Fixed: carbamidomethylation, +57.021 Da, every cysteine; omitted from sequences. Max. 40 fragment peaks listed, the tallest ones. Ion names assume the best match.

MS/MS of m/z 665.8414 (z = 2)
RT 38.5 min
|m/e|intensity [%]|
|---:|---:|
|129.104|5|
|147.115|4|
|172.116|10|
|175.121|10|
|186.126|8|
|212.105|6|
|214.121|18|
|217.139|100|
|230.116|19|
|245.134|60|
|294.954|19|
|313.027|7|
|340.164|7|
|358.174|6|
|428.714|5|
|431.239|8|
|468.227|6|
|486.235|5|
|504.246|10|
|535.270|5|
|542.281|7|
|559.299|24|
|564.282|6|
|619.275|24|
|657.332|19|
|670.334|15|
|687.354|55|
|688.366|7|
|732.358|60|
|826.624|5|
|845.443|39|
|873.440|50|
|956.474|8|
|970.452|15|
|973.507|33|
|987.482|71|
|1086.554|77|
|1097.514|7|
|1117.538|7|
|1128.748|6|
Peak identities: 175.121 [y1], 186.126 [int. VN-CO], 214.121 [int. VN], 217.139 [a2], 245.134 [b2], 428.714 [y6-NH3^2+], 431.239 [y3], 535.270 [y8-NH3^2+], 559.299 [y4], 657.332 [p-NH3^2+], 670.334 [y5-NH3], 687.354 [y5], 873.440 [y6], 970.452 [y7-NH3], 987.482 [y7], 1086.554 [y8]
Interpretation: MIVNWQQQQR [0.99]
Formula: C57H91N19O16S
Calculated monoisotopic mass: 1329.6612 Da
Intensity explained: 63%
Cleavages seen: 7 of 9
Source protein: Large ribosomal subunit protein mL64 (GADD45GIP1, Q8TAE8)
Organism: Homo sapiens
Order taken from the database: M1-I2

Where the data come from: The biological source of the sample is Homo sapiens. Spectra were acquired by HCD fragmentation.